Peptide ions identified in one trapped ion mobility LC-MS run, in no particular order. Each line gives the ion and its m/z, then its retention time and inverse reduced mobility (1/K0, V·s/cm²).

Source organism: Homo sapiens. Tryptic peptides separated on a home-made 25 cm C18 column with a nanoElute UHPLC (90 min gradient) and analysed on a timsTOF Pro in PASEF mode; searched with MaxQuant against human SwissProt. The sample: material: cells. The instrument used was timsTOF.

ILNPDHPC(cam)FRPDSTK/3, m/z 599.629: 22.0 min, 1/K0 0.828
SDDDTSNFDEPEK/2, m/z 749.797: 14.5 min, 1/K0 0.980
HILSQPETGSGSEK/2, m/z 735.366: 9.4 min, 1/K0 0.995
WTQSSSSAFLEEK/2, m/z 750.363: 35.5 min, 1/K0 1.027
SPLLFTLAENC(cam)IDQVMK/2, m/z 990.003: 88.7 min, 1/K0 1.190
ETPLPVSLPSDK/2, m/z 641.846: 47.5 min, 1/K0 0.952
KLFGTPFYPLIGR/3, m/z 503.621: 68.3 min, 1/K0 0.807
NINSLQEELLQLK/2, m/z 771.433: 69.1 min, 1/K0 1.069
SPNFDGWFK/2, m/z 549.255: 56.7 min, 1/K0 0.863
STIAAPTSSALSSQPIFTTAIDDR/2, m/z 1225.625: 66.5 min, 1/K0 1.332
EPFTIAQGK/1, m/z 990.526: 26.9 min, 1/K0 1.156
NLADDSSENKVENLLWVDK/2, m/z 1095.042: 58.4 min, 1/K0 1.248
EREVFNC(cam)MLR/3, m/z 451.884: 31.9 min, 1/K0 0.800
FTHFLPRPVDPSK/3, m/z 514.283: 37.8 min, 1/K0 0.822
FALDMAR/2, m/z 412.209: 37.4 min, 1/K0 0.785
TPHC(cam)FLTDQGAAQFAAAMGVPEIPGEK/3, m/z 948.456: 74.2 min, 1/K0 1.014
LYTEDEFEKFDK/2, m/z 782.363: 38.6 min, 1/K0 1.082